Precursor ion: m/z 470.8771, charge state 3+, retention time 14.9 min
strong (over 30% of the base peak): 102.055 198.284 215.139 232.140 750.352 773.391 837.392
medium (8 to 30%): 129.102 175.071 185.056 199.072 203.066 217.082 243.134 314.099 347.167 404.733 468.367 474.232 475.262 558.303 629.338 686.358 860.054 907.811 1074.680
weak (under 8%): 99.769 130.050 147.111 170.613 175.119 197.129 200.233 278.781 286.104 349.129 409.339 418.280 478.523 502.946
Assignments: 175.119 y1 +R, 232.140 y2 +G, 347.167 y3 +N[+0.9840], 475.262 y4 +K, 750.352 y7 +GAM[+15.9949], 837.392 y8 +S, 243.134 b2 +LE, 558.303 y5-CH4SO, 629.338 y6-CH4SO, 686.358 y7-CH4SO, 773.391 y8-CH4SO, 215.139 a2, 102.055 imm(E)
Proposed sequence: LEDSESGAM[+15.9949]KN[+0.9840]GR [confident]
Monoisotopic mass: 1409.6093 Da
Mass error: +0.1 ppm
Bonds covered: 7 of 12
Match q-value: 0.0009
Neutral mass: 1409.609 Da
Order not shown by the fragments: L1-E2, D3-E5, G7-M9

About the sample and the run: Organism: Schistosoma mansoni. Sample conditions: material: esophageal fragment; time: adult, 45 days after mouse infection. Digestion of the proteins employed trypsin.